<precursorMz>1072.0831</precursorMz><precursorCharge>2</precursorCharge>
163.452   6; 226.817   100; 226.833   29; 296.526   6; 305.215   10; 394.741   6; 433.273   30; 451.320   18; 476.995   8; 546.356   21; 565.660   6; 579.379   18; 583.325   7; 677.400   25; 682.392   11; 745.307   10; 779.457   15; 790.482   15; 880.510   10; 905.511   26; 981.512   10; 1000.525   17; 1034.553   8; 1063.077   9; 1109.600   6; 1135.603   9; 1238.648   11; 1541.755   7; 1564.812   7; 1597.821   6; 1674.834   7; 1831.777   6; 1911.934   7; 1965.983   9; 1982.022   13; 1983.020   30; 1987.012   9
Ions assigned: 451.320 y1, 579.379 y2, 779.457 y4, 880.510 y5, 1109.600 y7, 1238.648 y8, 1597.821 y11, 433.273 b1, 546.356 b2, 677.400 b3, 790.482 b4, 905.511 b5, 1034.553 b6, 1135.603 b7, 1564.812 b11, 1674.834 b12-H2O, 1063.077 parent-H2O++, 305.215 intact tag
Interpretation: [+304.2071]-QLMLDETQTAEQK[+304.2071]
Assignment confidence: high
Calculated mass: 2142.1488 Da | Bond coverage: 11 of 12 | Precursor neutral mass: 2142.152 Da | Residues the ladder does not order: A10-E11

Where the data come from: The proteins underwent trypsin digestion. For these measurements the instrument was Orbitrap Fusion Lumos.